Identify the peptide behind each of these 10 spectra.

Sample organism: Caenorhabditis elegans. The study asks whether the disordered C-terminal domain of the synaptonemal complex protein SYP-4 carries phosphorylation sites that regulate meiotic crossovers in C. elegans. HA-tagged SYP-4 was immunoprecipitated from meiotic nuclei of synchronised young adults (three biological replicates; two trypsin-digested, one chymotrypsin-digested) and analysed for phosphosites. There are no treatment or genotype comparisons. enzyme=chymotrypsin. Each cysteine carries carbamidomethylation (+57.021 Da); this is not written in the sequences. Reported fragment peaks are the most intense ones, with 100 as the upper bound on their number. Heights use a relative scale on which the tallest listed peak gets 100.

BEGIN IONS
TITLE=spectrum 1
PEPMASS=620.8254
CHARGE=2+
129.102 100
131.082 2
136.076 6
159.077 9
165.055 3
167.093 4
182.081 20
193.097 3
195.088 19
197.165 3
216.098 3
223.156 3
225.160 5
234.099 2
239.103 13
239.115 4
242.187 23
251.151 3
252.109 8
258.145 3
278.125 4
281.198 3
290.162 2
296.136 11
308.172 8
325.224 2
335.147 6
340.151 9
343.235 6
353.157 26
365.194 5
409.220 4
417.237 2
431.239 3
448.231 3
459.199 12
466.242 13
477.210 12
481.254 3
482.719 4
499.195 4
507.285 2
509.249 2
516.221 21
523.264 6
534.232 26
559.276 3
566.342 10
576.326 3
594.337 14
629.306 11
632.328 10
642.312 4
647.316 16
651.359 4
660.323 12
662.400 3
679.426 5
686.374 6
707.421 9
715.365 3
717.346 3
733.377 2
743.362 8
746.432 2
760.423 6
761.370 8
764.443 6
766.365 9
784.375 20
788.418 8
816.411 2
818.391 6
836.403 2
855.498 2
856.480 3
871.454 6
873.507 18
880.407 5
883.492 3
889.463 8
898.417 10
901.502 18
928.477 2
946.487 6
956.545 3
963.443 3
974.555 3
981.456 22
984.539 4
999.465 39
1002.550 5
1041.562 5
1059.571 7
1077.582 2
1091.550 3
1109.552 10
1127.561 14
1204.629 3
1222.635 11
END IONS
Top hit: LKTNHIGHTGY
Estimated probability: 99%
From protein: Small ribosomal subunit protein RACK1 (rack-1, Q21215)
Protein positions: 190-200
Termini: one end was not made by the enzyme
Peak assignments: int TG-CO (131.082), imm. Y (136.076), int TG (159.077), int GH-CO (167.093), y1 (182.081), int GH (195.088), int TN (216.098), int HI-CO (223.156), b2-NH3 (225.160), y2 (239.103), int HT (239.115), b2 (242.187), int HI (251.151), int NH (252.109), int GHT-H2O (278.125), int GHT (296.136), int HIG (308.172), b3-H2O (325.224), int TNH-H2O (335.147), y3 (340.151), b3 (343.235), int TNH (353.157), int NHI (365.194), int IGHT (409.220), y4-H2O (459.199), int TNHI (466.242), y4 (477.210), int KTNH (481.254), y5-H2O (516.221), y5 (534.232), a5 (566.342), b5-H2O (576.326), b5 (594.337), y6-H2O (629.306), y6 (647.316), a6 (679.426), b6 (707.421), b7-H2O (746.432), b7 (764.443), y7-H2O (766.365), y7 (784.375), a8 (873.507), y8-H2O (880.407), b8-H2O (883.492), y8 (898.417), b8 (901.502), a9 (974.555), y9-H2O (981.456), b9-H2O (984.539), y9 (999.465), b9 (1002.550), b10-H2O (1041.562), b10 (1059.571), y10-H2O (1109.552), y10 (1127.561)

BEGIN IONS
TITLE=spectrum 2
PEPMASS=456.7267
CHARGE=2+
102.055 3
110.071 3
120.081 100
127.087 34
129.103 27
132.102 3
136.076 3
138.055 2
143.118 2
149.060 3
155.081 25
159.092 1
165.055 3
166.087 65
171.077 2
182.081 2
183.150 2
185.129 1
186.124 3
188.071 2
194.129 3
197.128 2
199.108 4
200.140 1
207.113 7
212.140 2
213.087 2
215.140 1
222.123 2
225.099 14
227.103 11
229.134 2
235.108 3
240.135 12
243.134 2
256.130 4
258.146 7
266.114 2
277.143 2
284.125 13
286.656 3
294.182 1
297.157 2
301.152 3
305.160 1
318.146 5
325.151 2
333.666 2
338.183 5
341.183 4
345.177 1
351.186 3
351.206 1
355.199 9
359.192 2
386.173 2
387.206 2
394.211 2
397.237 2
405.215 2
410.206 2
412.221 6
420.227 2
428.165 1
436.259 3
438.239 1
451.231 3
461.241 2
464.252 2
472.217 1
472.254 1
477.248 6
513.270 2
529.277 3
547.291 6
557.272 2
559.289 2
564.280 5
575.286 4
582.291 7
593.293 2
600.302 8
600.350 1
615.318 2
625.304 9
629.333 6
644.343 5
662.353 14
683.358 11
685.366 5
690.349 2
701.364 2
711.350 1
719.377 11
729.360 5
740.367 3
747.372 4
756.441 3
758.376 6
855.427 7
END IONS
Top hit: GPEKTSFF
Estimated probability: 99%
From protein: Large ribosomal subunit protein uL10 (rplp-0, Q93572)
Protein positions: 131-138
Termini: one end was not made by the enzyme
Peak assignments: imm. E (102.055), imm. F (120.081), a2 (127.087), b2 (155.081), y1 (166.087), int PE-CO (199.108), int SF-CO (207.113), int PE (227.103), int SF (235.108), int EK-H2O (240.135), a3 (256.130), int EK (258.146), b3-H2O (266.114), b3 (284.125), int EKT-H2O (341.183), int PEK (355.199), int EKT (359.192), b4-H2O (394.211), b4 (412.221), int KTSF (464.252), b5 (513.270), b6-H2O (582.291), b6 (600.302), y5 (629.333), int PEKTSF (690.349), a7 (719.377), b7-H2O (729.360), y6-H2O (740.367), b7 (747.372), y6 (758.376), y7 (855.427)

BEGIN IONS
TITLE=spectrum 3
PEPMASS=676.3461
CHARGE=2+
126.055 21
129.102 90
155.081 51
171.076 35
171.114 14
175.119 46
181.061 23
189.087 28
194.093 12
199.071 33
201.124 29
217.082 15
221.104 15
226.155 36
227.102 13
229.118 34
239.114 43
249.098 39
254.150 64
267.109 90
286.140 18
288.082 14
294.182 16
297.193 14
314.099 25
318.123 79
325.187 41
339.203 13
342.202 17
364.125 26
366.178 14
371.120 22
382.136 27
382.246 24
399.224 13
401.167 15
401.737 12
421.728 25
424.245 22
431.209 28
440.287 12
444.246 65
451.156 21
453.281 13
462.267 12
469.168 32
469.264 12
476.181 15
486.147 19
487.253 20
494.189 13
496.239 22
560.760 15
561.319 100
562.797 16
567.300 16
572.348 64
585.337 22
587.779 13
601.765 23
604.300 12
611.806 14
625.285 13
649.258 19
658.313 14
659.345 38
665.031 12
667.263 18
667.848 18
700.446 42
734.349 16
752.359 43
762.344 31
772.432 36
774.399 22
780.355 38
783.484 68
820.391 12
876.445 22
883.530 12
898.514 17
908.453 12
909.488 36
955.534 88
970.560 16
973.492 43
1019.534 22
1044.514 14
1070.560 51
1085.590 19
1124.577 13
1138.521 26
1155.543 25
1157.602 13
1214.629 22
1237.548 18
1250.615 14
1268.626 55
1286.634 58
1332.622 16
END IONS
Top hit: HEDSPTIKPGVAT
Estimated probability: 98%
From protein: Probable peroxiredoxin prdx-3 (prdx-3, Q21824)
Protein positions: 204-216
Termini: one end was not made by the enzyme
Peak assignments: a2 (239.114), b2-H2O (249.098), int PGV (254.150), b2 (267.109), int SPT (286.140), int PGVA (325.187), b3-H2O (364.125), b3 (382.136), int KPGV (382.246), int SPTI (399.224), int DSPT (401.167), int PTIK (440.287), y5 (444.246), b4-H2O (451.156), b4 (469.168), y6 (572.348), b6-H2O (649.258), b6 (667.263), a7 (752.359), b7-H2O (762.344), b7 (780.355), y9 (883.530), b8 (908.453), y10 (970.560), b10-H2O (1044.514), y11 (1085.590), y12 (1214.629)

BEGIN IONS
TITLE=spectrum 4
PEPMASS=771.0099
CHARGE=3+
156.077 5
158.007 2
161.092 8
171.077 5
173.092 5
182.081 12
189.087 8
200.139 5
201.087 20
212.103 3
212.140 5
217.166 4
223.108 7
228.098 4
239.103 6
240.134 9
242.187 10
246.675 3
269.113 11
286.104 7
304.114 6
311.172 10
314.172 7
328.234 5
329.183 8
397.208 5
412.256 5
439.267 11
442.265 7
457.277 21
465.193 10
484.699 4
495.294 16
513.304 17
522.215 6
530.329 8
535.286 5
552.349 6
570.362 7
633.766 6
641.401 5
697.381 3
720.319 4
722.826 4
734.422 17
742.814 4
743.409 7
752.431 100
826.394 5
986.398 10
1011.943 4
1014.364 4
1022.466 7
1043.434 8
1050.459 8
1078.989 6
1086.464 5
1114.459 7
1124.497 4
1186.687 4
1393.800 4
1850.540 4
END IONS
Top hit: TSDTAENAKENAHDAADTAKSY picked at isotope +1
Estimated probability: 90%
From protein: Plant Late Embryo Abundant (LEA) related (lea-1, H2FLL1)
Protein positions: 260-281
Peak assignments: a2 (161.092), b2-H2O (171.077), y1 (182.081), b2 (189.087), y2 (269.113), b3-H2O (286.104), b3 (304.114), y3 (397.208), b14^2 (742.814), y8 (826.394)

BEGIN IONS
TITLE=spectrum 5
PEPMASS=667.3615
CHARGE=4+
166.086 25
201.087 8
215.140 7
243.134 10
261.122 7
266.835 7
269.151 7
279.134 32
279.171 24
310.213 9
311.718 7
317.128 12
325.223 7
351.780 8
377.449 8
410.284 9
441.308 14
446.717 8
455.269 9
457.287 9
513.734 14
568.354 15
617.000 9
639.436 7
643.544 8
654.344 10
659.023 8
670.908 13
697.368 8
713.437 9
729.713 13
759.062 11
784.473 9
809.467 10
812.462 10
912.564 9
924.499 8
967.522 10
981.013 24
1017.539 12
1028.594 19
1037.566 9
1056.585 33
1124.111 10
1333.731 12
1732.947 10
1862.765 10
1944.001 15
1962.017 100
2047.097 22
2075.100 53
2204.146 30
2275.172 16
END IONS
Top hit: TRVKEVAKAEKVNYDDGGLEAILF picked at isotope +1
Estimated probability: 90%
From protein: Replication factor C subunit 2 (rfc-2, O44175)
Protein positions: 174-197
Peak assignments: y1 (166.086), y2 (279.171), b18^3 (654.344), b6 (713.437), b7 (784.473), b8 (912.564), b18^2 (981.013), y19-H2O^2 (1017.539), b19^2 (1037.566), b18-NH3 (1944.001)

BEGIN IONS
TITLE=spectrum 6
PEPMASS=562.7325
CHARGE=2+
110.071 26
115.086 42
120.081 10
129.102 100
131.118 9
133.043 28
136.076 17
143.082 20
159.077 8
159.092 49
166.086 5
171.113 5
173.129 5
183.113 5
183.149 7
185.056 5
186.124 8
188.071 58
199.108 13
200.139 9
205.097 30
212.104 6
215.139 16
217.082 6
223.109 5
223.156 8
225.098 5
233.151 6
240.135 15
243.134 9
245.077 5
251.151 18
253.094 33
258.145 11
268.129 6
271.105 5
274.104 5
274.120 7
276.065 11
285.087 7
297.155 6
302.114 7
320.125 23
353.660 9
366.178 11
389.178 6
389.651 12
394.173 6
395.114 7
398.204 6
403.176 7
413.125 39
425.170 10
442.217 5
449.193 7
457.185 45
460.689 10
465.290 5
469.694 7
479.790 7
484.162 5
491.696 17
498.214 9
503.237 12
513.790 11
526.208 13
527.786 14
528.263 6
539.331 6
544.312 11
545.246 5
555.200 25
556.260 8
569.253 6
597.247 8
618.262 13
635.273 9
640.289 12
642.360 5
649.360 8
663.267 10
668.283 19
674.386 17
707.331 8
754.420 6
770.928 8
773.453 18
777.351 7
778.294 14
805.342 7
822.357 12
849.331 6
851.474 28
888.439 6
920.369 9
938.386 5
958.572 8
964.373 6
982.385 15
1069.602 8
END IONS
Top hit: AACDHIHDW
Estimated probability: 99%
From protein: Malate dehydrogenase, cytoplasmic (mdh-1, Q9UAV5)
Protein positions: 250-258
Termini: one end was not made by the enzyme
Peak assignments: imm. H (110.071), a2 (115.086), imm. C(cam) (133.043), b2 (143.082), imm. W (159.092), y1 (205.097), y2-H2O (302.114), y2 (320.125), int DHI (366.178), b7-H2O^2 (394.173), b7^2 (403.176), int CDH (413.125), y3 (457.185), b8^2 (460.689), int ACDH (484.162), y7^2 (491.696), int DHIH (503.237), int CDHI (526.208), b5 (555.200), a6 (640.289), b6 (668.283), y5 (707.331), a7 (777.351), b7 (805.342), y6 (822.357), b8 (920.369), y7-H2O (964.373), y7 (982.385)

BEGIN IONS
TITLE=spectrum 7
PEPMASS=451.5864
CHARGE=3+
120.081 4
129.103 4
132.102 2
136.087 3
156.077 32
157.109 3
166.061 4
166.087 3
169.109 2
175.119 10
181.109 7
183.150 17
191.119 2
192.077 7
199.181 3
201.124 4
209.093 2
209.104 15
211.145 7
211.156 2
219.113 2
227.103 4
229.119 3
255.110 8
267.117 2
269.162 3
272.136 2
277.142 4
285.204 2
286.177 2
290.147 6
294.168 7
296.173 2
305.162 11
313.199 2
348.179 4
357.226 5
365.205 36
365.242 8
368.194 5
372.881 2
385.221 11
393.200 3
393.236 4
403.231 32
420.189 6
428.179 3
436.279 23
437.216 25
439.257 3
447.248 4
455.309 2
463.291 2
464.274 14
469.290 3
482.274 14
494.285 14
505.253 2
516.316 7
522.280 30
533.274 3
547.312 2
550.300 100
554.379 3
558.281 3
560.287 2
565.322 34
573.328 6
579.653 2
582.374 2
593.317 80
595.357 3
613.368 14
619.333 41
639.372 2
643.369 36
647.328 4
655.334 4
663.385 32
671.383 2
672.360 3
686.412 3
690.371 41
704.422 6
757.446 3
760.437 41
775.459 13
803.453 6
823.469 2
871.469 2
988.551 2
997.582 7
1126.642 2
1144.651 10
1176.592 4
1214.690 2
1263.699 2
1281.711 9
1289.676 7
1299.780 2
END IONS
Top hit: AHRVEPIIDRF
Estimated probability: 99%
From protein: Uncharacterized protein C44B7.5 (C44B7.5, Q18594)
Protein positions: 160-170
Termini: one end was not made by the enzyme
Peak assignments: imm. F (120.081), y1 (166.087), a2 (181.109), int PI-CO (183.150), int VE-CO (201.124), int EP-H2O (209.093), b2 (209.104), int PI (211.145), y3^2 (219.113), int EP (227.103), int VE (229.119), int DR (272.136), int HR (294.168), y2-NH3 (305.162), b3-NH3 (348.179), b3 (365.205), int RVE (385.221), int HRV (393.236), y3-NH3 (420.189), a4 (436.279), y3 (437.216), int VEPI (439.257), b4-NH3 (447.248), b4 (464.274), int RVEP (482.274), int HRVE (522.280), y4-NH3 (533.274), y4 (550.300), a5 (565.322), b5 (593.317), int PIIDR (595.357), y5 (663.385), b6-H2O (672.360), b6 (690.371), y6 (760.437), a7 (775.459), b7 (803.453), y7-H2O (871.469), y8 (988.551), y9-H2O (1126.642), y9 (1144.651), y10-H2O (1263.699), y10 (1281.711)

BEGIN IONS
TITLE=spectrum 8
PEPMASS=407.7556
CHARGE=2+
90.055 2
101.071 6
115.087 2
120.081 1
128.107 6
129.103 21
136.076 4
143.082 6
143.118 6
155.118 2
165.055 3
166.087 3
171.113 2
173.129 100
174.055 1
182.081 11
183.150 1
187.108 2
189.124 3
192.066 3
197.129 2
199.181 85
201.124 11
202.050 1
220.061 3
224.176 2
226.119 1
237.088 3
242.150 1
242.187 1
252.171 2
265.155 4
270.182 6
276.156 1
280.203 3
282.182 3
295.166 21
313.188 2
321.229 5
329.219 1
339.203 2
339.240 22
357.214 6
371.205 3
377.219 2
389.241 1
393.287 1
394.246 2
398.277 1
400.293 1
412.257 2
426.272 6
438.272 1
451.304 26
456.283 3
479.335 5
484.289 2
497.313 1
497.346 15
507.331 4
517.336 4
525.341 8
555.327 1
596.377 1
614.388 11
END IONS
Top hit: TVPKISVA
Estimated probability: 90%
From protein: Large ribosomal subunit protein eL18 (rpl-18, O45946)
Protein positions: 94-101
Termini: one end was not made by the enzyme
Peak assignments: y1 (90.055), y2-H2O (171.113), a2 (173.129), y2 (189.124), b2 (201.124), b5^2 (270.182), y3 (276.156), int KIS (329.219), int PKI (339.240), y4 (389.241), a4 (398.277), b4 (426.272), y5 (517.336), int PKISV (525.341), y6-H2O (596.377), y6 (614.388)

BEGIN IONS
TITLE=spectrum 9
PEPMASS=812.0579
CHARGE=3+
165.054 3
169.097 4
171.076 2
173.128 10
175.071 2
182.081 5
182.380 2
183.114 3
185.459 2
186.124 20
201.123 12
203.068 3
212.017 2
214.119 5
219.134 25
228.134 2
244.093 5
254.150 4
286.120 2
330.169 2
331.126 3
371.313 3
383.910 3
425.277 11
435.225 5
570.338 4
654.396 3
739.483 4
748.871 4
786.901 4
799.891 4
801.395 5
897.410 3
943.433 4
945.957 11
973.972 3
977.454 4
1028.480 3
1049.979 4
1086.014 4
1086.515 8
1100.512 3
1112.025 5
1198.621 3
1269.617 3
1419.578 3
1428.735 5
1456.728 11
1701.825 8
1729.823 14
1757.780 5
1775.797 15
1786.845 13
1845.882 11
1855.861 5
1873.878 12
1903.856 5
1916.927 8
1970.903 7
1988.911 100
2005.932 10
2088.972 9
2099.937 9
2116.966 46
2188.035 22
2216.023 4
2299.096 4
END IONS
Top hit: NVSIRFPNNREEGSEGSDQVTV
Estimated probability: 90%
From protein: K Homology domain-containing protein (vgln-1, Q17832)
Protein positions: 887-908
Termini: one end was not made by the enzyme
Peak assignments: int SD-CO (175.071), a2 (186.124), y2-H2O (201.123), int SD (203.068), b2 (214.119), y2 (219.134), int QV (228.134), int DQ (244.093), int SDQ (331.126), b5 (570.338), b13-NH3^2 (748.871), b19-H2O^2 (1049.979), a12 (1428.735), b12 (1456.728), a15 (1701.825), b15 (1729.823), b16 (1786.845), a17 (1845.882), b17-H2O (1855.861), b17 (1873.878), b18-H2O (1970.903), b18 (1988.911), a19 (2088.972), b19-NH3 (2099.937), b19 (2116.966), a20 (2188.035), b20 (2216.023)

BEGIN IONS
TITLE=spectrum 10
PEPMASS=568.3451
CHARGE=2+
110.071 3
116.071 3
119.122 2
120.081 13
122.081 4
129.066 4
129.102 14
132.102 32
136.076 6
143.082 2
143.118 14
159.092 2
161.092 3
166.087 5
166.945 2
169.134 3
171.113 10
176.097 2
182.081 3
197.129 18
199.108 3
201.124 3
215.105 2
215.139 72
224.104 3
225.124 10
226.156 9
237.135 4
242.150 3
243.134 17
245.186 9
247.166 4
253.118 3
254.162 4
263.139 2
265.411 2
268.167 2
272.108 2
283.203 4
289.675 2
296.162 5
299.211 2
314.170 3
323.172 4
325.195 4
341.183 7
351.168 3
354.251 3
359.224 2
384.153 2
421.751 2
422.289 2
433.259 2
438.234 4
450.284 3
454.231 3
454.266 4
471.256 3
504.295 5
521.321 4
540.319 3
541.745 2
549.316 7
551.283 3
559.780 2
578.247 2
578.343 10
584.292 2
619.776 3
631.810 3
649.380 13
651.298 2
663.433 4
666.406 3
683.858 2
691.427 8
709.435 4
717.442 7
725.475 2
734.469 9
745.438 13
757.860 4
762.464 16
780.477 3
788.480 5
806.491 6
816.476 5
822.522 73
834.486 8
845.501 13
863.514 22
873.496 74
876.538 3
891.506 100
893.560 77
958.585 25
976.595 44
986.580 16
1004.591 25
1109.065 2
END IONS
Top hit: EIAPRPVAGLL
Estimated probability: 99%
From protein: Large ribosomal subunit protein eL13 (rpl-13, P91128)
Protein positions: 45-55
Termini: one end was not made by the enzyme
Peak assignments: int AG (129.066), y1 (132.102), int VA-CO (143.118), int PV-CO (169.134), int VA (171.113), int PV (197.129), a2 (215.139), b2-H2O (225.124), int AGL (242.150), b2 (243.134), y2 (245.186), int PR (254.162), int PVA (268.167), b3-H2O (296.162), b3 (314.170), int PRPV (450.284), int PRPVA (521.321), b5-H2O (549.316), int PRPVAG (578.343), y7 (725.475), b7-H2O (745.438), a8 (806.491), b8-H2O (816.476), y8 (822.522), b8 (834.486), a9 (863.514), b9-H2O (873.496), y9-NH3 (876.538), b9 (891.506), y9 (893.560), a10 (976.595), b10-H2O (986.580), b10 (1004.591)